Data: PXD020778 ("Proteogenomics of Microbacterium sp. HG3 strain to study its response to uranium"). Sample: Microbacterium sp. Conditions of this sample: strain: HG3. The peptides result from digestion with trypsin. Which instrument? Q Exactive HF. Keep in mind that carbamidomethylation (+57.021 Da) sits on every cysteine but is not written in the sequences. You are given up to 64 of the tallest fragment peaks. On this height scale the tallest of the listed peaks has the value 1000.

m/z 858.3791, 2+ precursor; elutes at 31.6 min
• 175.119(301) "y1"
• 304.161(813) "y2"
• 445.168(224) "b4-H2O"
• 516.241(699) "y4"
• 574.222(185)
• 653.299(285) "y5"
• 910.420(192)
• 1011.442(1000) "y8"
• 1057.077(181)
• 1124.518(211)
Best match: EFDAEITEQHPDER
Posterior probability: 0.90
Chemical formula: C72H106N20O29 | Calculated mass: 1714.7435 Da | Precursor mass error: +0.1 ppm | Measured neutral mass: 1714.744 Da | Residues the ladder does not order: E1-I6, T7-Q9, P11-D12